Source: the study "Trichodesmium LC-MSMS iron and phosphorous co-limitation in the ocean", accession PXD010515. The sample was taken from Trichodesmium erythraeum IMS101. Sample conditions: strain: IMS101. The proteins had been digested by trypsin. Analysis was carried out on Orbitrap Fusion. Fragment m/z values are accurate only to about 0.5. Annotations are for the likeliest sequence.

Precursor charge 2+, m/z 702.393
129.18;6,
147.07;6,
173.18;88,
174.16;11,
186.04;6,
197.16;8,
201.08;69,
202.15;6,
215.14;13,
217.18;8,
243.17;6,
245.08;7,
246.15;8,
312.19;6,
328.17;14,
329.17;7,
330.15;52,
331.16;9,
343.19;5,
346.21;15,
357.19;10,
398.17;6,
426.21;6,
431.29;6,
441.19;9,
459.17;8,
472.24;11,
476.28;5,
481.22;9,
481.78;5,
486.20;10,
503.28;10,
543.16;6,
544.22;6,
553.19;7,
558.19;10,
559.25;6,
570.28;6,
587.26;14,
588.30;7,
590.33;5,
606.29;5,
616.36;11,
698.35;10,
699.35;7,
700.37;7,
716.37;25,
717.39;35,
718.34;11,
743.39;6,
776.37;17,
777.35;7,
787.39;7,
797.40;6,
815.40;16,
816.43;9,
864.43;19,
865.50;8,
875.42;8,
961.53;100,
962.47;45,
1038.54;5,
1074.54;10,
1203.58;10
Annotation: 147.07 is y(1); 246.15 is y(2); 503.28 is y(4); 616.36 is y(5); 717.39 is y(6); 864.43 is y(7); 961.53 is y(8); 481.22 is y(8)^2; 1074.54 is y(9); 1203.58 is y(10); 201.08 is b(2); 330.15 is b(3); 357.19 is y(3)-H2O; 486.20 is y(4)-NH3; 700.37 is y(6)-NH3; 472.24 is y(8)-H2O^2; 312.19 is b(3)-H2O; 426.21 is b(4)-NH3; 173.18 is a(2); 718.34 is y(6) M+1; 865.50 is y(7) M+1; 962.47 is y(8) M+1
Ranked matches:
1) SIELPFTLQEVK	near certain, 99%
Elemental formula: C65H106N14O20
Cleavages seen: 9 of 11
Source protein: Delta(12)-fatty acid dehydrogenase (Tery_4492, Q10W96)
Location: 15-26
Organism: Trichodesmium erythraeum
Measured neutral mass: 1402.771 Da
Order not shown by the fragments: S1-I2, Q9-E10